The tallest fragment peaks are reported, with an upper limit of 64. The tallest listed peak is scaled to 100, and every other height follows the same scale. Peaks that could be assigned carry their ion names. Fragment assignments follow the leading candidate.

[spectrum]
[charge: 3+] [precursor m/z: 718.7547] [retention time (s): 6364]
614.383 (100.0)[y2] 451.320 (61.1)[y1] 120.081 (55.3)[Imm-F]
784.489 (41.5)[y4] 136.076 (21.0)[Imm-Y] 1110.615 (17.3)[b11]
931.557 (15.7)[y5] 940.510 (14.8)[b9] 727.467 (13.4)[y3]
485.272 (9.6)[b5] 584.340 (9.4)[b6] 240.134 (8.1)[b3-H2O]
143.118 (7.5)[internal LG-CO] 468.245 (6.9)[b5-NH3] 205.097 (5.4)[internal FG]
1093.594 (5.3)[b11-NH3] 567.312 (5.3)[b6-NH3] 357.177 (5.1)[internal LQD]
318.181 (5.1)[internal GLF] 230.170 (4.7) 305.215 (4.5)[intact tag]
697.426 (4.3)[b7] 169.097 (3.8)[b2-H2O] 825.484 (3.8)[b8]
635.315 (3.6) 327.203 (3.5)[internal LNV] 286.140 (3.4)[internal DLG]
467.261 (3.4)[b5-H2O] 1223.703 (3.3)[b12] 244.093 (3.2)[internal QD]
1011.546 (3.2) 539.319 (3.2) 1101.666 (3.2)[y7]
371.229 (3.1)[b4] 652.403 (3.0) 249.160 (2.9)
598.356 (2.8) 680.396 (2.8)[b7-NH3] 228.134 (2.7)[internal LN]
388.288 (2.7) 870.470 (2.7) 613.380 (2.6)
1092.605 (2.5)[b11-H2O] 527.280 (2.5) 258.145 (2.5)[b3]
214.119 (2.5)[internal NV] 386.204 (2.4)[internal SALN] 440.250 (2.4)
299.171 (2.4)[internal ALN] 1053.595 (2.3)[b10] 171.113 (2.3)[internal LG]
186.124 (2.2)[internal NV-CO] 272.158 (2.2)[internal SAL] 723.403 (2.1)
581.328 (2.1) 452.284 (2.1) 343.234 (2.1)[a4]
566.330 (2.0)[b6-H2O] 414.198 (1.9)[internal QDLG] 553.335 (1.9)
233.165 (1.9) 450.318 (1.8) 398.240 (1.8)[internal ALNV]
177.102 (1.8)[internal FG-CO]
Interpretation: VSALNVLQDLGLFGLYK[TMTpro], probability 99%
PTMs: a TMTpro tag on K17; Mass error: +0.1 ppm; Matched intensity: 91%; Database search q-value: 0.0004; Taxon: Rattus norvegicus; Residues whose order the peaks leave open: V1-A3

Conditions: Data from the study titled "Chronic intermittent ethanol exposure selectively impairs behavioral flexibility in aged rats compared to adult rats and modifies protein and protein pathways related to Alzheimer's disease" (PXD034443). The biological material was derived from Rattus norvegicus. Proteolytic enzyme: trypsin. Spectra were acquired on Q Exactive HF.